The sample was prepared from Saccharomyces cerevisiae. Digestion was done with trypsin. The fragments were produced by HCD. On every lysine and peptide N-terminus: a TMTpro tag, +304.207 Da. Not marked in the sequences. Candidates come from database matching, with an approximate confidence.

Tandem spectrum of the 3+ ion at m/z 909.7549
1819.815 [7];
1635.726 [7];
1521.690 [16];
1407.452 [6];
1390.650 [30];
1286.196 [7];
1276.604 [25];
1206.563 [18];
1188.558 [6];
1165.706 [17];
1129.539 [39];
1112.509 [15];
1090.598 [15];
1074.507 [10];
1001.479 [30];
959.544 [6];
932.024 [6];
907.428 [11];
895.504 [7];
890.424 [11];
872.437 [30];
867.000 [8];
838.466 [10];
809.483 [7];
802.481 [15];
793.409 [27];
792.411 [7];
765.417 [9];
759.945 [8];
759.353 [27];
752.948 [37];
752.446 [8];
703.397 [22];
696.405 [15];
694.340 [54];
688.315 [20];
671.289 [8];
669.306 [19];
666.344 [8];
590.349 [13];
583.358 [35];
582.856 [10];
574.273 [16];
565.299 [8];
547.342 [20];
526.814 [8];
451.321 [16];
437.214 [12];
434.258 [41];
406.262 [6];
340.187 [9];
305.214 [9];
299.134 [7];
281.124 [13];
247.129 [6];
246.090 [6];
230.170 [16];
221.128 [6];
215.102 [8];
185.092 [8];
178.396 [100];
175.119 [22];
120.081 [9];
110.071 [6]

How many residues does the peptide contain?
Its length is 20 residues.

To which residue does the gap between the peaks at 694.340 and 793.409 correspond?
The two peaks differ by 99.069; this matches valine (V), residue mass 99.068.

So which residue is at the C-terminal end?
It is arginine (R).

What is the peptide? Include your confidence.
1. EMEVDPSNMNFQELANHFDR (0.99)

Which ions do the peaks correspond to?
175.119 y1 | 437.214 y3 | 574.273 y4 | 688.315 y5 | 759.353 y6 | 872.437 y7 | 1001.479 y8 | 1129.539 y9 | 1276.604 y10 | 1390.650 y11 | 1521.690 y12 | 1635.726 y13 | 1819.815 y15 | 434.258 b1 | 565.299 b2 | 694.340 b3 | 793.409 b4 | 1206.563 b8 | 671.289 y5-NH3 | 1112.509 y9-NH3 | 890.424 b5-H2O | 1074.507 b7-H2O | 1188.558 b8-H2O | 406.262 a1 | 666.344 a3 | 765.417 a4 | 185.092 internal-PS | 215.102 internal-VD | 246.090 internal-NM | 281.124 internal-PSN-H2O | 299.134 internal-PSN | 110.071 imm. H | 120.081 imm. F | 305.214 intact tag

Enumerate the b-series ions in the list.
b1, b2, b3, b4 and b8.

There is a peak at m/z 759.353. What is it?
It is y6 at m/z 759.353: the last 6 residues (ANHFDR), charge 1+.

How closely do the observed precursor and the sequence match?
Using the theoretical m/z of 909.7536, one obtains an error of +1.4 ppm.